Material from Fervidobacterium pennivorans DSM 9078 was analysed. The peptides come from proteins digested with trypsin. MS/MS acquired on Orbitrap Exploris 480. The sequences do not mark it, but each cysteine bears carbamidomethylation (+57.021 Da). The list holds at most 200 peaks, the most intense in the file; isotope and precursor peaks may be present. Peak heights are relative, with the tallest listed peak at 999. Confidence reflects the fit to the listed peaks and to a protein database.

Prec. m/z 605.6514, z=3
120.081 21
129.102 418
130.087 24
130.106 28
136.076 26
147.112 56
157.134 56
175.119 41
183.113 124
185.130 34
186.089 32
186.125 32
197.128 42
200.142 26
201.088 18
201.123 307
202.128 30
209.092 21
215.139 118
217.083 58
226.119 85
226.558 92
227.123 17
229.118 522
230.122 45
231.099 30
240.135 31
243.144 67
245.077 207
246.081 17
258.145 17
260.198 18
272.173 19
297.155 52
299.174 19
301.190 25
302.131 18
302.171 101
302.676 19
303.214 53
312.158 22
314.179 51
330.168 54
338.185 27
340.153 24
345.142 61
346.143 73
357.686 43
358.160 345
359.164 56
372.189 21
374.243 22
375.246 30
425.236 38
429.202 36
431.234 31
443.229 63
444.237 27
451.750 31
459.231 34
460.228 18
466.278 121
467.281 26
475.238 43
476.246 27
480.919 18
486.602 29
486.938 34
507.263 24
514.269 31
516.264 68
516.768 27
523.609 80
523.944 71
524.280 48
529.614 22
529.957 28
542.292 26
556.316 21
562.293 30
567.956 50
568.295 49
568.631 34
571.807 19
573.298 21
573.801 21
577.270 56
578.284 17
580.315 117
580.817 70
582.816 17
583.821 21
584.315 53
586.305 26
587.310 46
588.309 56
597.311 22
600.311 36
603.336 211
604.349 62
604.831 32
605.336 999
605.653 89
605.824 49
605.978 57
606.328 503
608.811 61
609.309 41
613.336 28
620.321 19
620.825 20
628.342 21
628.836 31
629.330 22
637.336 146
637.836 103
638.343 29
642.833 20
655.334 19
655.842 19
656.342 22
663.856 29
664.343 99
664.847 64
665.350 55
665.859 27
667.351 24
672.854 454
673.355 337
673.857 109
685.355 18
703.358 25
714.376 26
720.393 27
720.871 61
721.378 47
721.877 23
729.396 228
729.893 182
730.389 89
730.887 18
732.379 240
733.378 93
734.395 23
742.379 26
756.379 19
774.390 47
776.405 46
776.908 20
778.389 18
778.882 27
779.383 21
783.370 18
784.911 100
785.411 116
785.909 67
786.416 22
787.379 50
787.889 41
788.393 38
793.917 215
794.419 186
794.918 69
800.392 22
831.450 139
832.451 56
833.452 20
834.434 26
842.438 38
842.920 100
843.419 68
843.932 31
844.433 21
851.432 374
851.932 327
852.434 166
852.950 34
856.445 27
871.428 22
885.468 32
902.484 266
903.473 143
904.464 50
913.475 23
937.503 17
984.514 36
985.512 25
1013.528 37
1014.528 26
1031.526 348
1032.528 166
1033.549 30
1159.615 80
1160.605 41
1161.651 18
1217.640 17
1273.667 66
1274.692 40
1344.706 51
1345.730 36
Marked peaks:
m/z 129.102: y1-18
m/z 130.087: y1-17
m/z 130.106: y1-18 M+1
m/z 136.076: immonium Y
m/z 147.112: y1
m/z 157.134: int. IA-28
m/z 185.130: int. IA
m/z 186.089: int. AN
m/z 201.088: int. EA
m/z 201.123: a2
m/z 202.128: a2 M+1
m/z 217.083: int. DE-28
m/z 229.118: b2
m/z 230.122: b2 M+1
m/z 240.135: int. KE-18
m/z 243.144: int. NK
m/z 245.077: int. DE
m/z 246.081: int. DE M+1
m/z 258.145: int. KE
m/z 302.171: y4^2
m/z 302.676: y4^2 M+1
m/z 303.214: y2
m/z 330.168: a3
m/z 340.153: b3-18
m/z 357.686: y5-18^2
m/z 358.160: b3
m/z 359.164: b3 M+1
m/z 372.189: int. NKE
m/z 443.229: y7-17^2
m/z 451.750: y7^2
m/z 466.278: y3
m/z 467.281: y3 M+1
m/z 486.602: y12^3
m/z 486.938: y12^3 M+1
m/z 507.263: y8-18^2
m/z 516.264: y8^2
m/z 516.768: y8^2 M+1
m/z 529.614: y13^3
m/z 567.956: y14^3
m/z 568.295: y14^3 M+1
m/z 568.631: y14^3 M+2
m/z 571.807: y9-17^2
m/z 580.315: y9^2
m/z 580.817: y9^2 M+1
m/z 586.305: y4-17
m/z 603.336: y4
m/z 605.653: parent^3
m/z 637.336: y10^2
m/z 637.836: y10^2 M+1
m/z 638.343: y10^2 M+2
m/z 664.343: y11-17^2
m/z 664.847: y11-17^2 M+1
m/z 665.350: y11-17^2 M+2
m/z 672.854: y11^2
m/z 673.355: y11^2 M+1
m/z 673.857: y11^2 M+2
m/z 720.393: y12-18^2
m/z 729.396: y12^2
m/z 729.893: y12^2 M+1
m/z 730.389: y12^2 M+2
m/z 730.887: y12^2 M+3
m/z 732.379: y5
m/z 733.378: y5 M+1
m/z 784.911: y13-18^2
m/z 785.411: y13-17^2
m/z 785.909: y13-17^2 M+1
m/z 786.416: y13-17^2 M+2
m/z 793.917: y13^2
m/z 794.419: y13^2 M+1
m/z 794.918: y13^2 M+2
m/z 831.450: y6
m/z 832.451: y6 M+1
m/z 833.452: y6 M+2
m/z 842.920: y14-17^2
m/z 843.419: y14-17^2 M+1
m/z 851.432: y14^2
m/z 851.932: y14^2 M+1
m/z 852.434: y14^2 M+2
m/z 902.484: y7
m/z 1031.526: y8
m/z 1032.528: y8 M+1
m/z 1159.615: y9
m/z 1273.667: y10
m/z 1344.706: y11
Candidate: LDEIANKEAVEHYRK 0.99
Mods: none; Formula: C79H127N23O26; Matched intensity: 62%; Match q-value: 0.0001; Order not fixed by the main ion series: none